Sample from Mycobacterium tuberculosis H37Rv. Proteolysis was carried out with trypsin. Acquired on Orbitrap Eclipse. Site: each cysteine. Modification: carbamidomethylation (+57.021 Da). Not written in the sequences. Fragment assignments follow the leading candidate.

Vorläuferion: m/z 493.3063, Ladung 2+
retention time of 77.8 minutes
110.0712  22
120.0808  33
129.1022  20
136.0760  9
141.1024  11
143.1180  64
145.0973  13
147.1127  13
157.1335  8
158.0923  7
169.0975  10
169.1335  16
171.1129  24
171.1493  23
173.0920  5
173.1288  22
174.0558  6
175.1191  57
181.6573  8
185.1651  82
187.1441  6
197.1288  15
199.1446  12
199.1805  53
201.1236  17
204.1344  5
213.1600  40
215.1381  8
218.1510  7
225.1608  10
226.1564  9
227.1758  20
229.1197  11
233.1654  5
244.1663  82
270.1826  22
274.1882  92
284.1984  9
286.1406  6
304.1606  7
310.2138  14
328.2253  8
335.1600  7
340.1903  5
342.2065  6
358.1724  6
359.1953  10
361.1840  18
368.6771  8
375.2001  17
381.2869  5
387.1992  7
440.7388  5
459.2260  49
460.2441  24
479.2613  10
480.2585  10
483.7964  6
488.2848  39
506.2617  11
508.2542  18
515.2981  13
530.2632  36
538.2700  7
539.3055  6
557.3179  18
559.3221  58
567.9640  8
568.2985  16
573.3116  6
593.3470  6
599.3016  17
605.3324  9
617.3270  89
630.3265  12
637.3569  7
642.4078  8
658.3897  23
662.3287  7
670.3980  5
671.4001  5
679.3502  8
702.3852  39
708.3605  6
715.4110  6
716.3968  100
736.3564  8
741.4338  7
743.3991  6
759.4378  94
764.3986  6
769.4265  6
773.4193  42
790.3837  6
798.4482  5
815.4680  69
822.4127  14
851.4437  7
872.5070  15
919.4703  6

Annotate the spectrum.
175.1191 is y1 +R | 274.1882 is y2 +V | 559.3221 is y5 +VAD | 658.3897 is y6 +V | 759.4378 is y7 +T | 227.1758 is b2 +LL | 328.2253 is b3 +T | 158.0923 is y1-NH3 | 741.4338 is y7-H2O | 310.2138 is b3-H2O | 199.1805 is a2 | 270.1826 is int VVA | 286.1406 is int VAD

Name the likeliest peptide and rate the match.
LLTVVADVR (prob. 99%)

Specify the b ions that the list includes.
b2 and b3.

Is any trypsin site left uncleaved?
No site was missed.